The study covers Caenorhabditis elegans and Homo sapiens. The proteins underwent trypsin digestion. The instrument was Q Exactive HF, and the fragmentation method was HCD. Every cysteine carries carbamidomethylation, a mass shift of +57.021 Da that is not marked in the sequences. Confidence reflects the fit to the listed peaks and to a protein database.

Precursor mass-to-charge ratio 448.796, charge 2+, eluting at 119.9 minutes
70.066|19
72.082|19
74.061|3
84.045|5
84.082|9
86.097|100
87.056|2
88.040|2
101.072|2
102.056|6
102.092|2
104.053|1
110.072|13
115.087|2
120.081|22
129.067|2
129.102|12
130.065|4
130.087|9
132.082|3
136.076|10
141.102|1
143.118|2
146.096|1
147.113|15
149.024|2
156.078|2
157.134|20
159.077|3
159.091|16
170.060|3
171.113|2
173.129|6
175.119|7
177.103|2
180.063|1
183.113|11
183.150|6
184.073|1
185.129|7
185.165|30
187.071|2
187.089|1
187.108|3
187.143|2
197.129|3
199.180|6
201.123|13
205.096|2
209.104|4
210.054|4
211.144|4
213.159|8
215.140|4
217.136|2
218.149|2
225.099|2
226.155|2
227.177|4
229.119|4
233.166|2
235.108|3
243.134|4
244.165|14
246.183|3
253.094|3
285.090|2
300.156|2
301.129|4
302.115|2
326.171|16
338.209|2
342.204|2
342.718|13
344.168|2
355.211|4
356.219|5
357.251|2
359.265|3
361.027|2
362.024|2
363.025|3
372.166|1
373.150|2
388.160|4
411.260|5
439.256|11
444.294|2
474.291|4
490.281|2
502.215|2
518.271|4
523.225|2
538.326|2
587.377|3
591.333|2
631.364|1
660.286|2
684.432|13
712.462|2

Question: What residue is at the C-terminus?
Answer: Lysine, written K.

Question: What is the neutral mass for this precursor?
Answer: Computed: 895.577 Da. Method: (m/z − 1.00728) × 2.

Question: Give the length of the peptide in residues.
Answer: It has 8 residues.

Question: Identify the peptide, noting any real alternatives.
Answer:
* ALEILLPK [0.85]
* none of these [0.15]

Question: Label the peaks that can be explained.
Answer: 147.113 (y1) | 244.165 (y2) | 357.251 (y3) | 712.462 (y6) | 185.129 (b2) | 129.102 (y1-H2O) | 130.087 (y1-NH3) | 226.155 (y2-H2O) | 157.134 (a2) | 338.209 (internal LEI-H2O) | 356.219 (internal LEI) | 70.066 (immonium P) | 84.045 (immonium E-H2O) | 84.082 (immonium K-NH3) | 86.097 (immonium L/I) | 102.056 (immonium E)

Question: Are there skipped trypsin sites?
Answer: Zero missed sites.

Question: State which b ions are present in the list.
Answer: b2.

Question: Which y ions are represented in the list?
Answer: y1, y2, y3 and y6.

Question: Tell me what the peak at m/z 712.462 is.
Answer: The signal at m/z 712.462 corresponds to y6, namely the last 6 residues (EILLPK), charge 1+.